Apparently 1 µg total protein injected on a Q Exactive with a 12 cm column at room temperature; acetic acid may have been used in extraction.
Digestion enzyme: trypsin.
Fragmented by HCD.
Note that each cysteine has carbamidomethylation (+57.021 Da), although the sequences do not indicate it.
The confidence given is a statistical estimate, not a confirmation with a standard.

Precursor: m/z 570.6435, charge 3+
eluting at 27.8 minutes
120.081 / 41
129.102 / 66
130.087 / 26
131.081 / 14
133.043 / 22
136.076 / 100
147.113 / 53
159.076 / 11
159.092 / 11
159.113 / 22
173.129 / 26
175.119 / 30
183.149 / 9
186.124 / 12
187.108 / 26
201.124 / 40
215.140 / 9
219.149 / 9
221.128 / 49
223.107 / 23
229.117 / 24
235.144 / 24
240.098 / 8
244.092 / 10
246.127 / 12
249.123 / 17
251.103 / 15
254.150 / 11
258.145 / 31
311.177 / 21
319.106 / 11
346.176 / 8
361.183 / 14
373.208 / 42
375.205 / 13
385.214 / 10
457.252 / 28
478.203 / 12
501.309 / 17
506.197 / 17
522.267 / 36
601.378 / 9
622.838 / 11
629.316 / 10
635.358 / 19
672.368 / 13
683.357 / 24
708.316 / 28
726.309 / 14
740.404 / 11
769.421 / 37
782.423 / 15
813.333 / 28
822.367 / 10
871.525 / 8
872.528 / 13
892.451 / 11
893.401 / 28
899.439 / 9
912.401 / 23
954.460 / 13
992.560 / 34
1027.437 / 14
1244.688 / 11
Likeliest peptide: SACITGKPIVSGGIHGR
P(correct): 70%
Also possible: -
Measured neutral mass: 1708.909 Da
Labelled peaks: {"y1": 175.119, "y7": 683.357, "y8": 782.423, "y10": 992.560, "b2": 159.076, "b3": 319.106, "a2": 131.081, "Imm-C(cam)": 133.043}